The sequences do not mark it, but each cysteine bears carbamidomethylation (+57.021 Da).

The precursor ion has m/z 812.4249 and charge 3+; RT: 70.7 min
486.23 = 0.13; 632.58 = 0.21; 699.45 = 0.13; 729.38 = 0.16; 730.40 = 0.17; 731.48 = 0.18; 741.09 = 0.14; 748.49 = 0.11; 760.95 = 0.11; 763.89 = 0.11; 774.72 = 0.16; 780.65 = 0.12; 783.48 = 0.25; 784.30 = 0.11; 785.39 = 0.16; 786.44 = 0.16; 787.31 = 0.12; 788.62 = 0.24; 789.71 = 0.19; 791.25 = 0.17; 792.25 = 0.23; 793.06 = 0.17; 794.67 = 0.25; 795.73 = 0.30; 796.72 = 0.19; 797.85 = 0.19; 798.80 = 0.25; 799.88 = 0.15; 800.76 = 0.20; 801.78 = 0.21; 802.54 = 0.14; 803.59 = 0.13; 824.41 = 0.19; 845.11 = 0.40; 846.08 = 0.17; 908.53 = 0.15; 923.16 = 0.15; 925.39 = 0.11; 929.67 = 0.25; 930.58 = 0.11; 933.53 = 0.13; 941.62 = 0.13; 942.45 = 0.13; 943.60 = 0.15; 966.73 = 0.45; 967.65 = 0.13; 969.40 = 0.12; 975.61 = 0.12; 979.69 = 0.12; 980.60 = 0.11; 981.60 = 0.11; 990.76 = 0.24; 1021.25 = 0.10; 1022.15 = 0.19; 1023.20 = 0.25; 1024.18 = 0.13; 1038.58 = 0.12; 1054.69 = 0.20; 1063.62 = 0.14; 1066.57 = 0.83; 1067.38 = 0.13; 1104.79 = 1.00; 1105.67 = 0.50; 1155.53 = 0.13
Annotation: y6 824.41, y8 1038.58, y10++ 632.58, y14++ 845.11, y15++ 923.16, y16++ 966.73, y17++ 1023.20, y18++ 1104.79, b8 941.62, b12++ 699.45, b4-H2O 486.23, b6-H2O 729.38, b6-NH3 730.40
First choice: QVYLSRPPACPQTLYELMLR
Estimated confidence: very strong
PTMs: only the fixed ones; Mass error: +1.1 ppm; Bonds covered: 9 of 19; From protein: Epithelial discoidin domain-containing receptor 1 (Ddr1, Q03146); Position in protein: 865-884; Neutral mass: 2434.253 Da

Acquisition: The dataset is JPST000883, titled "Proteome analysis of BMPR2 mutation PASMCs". The sample was obtained from Mus musculus. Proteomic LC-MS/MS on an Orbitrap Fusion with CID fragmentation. The sample: material: pulmonary artery smooth muscle cells; treatment: hypoxia. Digest: trypsin. Instrument: Orbitrap Fusion ETD. Fragment m/z values are accurate only to about 0.5.